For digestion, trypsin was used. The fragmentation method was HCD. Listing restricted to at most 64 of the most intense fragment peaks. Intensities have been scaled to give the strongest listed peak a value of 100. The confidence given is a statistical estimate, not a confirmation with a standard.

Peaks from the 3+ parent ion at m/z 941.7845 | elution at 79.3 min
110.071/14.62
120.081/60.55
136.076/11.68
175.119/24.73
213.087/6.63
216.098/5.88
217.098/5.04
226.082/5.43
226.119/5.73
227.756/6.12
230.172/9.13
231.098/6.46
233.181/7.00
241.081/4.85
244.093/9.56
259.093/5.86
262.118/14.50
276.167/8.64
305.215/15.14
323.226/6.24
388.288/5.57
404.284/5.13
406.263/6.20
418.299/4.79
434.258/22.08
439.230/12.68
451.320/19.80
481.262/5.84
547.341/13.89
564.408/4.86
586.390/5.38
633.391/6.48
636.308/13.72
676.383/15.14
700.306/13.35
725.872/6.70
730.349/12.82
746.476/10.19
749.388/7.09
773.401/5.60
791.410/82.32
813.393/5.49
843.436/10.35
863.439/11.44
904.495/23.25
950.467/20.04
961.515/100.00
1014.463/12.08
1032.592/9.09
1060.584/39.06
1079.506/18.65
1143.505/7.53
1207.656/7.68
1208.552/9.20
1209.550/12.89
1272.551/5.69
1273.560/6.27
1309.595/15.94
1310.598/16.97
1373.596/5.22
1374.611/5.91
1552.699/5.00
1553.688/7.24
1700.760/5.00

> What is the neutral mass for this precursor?
It comes to 2822.332 Da, via (m/z − 1.00728) × 3.

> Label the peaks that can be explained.
120.081 -> F immonium | 136.076 -> Y immonium | 175.119 -> y1 | 213.087 -> internal ET-H2O | 216.098 -> internal NE-CO | 226.082 -> internal NE-H2O | 231.098 -> internal ET | 241.081 -> internal EE-H2O | 244.093 -> internal NE | 259.093 -> internal EE | 262.118 -> internal FN | 276.167 -> y2 | 305.215 -> cleaved tag | 406.263 -> a1 | 434.258 -> b1 | 439.230 -> y3 | 547.341 -> b2 | 636.308 -> y5-CH4SO | 676.383 -> b3 | 700.306 -> y5 | 773.401 -> b4-H2O | 791.410 -> b4 | 813.393 -> y6 | 863.439 -> y7-CH4SO | 904.495 -> b5 | 950.467 -> y8-CH4SO | 961.515 -> b6 | 1014.463 -> y8 | 1032.592 -> a7 | 1060.584 -> b7 | 1079.506 -> y9-CH4SO | 1143.505 -> y9 | 1207.656 -> b8 | 1208.552 -> y10-CH4SO | 1209.550 -> y10-CH4SO iso1 | 1272.551 -> y10 | 1273.560 -> y10 iso1 | 1309.595 -> y11-CH4SO | 1310.598 -> y11-CH4SO iso1 | 1373.596 -> y11 | 1374.611 -> y11 iso1

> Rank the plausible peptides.
- (+304.21)-ELEDLGVFNETEESNLNM(+15.99)YTR (0.99)